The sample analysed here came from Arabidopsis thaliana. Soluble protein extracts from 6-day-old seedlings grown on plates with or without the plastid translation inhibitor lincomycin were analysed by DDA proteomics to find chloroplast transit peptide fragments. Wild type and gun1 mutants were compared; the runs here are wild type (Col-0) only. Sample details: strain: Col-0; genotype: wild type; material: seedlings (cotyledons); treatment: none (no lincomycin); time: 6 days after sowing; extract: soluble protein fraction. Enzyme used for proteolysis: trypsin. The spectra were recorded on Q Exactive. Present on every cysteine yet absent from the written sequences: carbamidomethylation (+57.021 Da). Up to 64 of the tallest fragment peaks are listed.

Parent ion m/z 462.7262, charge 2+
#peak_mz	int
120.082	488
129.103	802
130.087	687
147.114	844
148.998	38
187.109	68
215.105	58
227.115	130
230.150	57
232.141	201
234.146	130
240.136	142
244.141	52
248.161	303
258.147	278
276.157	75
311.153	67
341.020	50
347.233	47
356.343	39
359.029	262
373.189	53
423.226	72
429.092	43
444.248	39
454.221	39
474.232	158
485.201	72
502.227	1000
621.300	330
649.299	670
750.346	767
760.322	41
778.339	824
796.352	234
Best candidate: SREEFEK
Est. probability: 0.99
PTMs: none
Molecular formula: C39H61N11O15
Calculated monoisotopic mass: 923.4349 Da
Precursor mass error: +3.2 ppm
Matched intensity: 81%
Backbone bonds with an ion: 5 of 6
Residues whose order the peaks leave open: S1-R2
Fragment assignments:
- Imm-F, 120.08
- y1-H2O, 129.10
- y1-NH3, 130.09
- y1, 147.11
- b2-NH3, 227.12
- b2, 244.14
- y2-H2O, 258.15
- y2, 276.16
- b3, 373.19
- y3, 423.23
- p-NH3²⁺, 454.22
- a4, 474.23
- b4-NH3, 485.20
- b4, 502.23
- a5, 621.30
- b5, 649.30
- a6, 750.35
- b6-H2O, 760.32
- b6, 778.34